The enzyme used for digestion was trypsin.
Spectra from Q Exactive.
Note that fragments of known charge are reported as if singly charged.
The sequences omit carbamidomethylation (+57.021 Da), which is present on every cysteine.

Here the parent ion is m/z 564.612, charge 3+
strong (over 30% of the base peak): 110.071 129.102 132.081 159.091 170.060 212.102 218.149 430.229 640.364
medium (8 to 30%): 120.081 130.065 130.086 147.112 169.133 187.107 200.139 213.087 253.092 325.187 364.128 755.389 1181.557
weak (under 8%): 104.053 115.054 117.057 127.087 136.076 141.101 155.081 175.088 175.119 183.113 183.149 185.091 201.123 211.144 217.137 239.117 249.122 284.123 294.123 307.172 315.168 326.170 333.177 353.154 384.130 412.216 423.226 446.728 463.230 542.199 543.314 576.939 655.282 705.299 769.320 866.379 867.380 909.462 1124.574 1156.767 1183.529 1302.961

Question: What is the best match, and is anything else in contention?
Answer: WPNISAMHDPLPDAK
Probability correct: 0.99

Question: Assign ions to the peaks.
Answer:
104.053	M immonium
110.071	H immonium
129.102	y_1-H2O
130.086	y_1-NH3
147.112	y_1
159.091	W immonium
183.149	int PL-CO
185.091	int DP-CO
200.139	y_2-H2O
201.123	y_2-NH3
211.144	int PL
212.102	int PN
213.087	int DP
218.149	y_2
253.092	int HD
284.123	int PDA
315.168	y_3-H2O
325.187	int PNI
326.170	int DPL
333.177	y_3
384.130	int MHD
412.216	y_4-H2O
423.226	int DPLP
430.229	y_4
446.728	y_8^2
463.230	int HDPL
543.314	y_5
640.364	y_6
755.389	y_7
1181.557	y_11

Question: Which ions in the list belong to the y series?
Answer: y1, y2, y3, y4, y5, y6, y7, y8 and y11.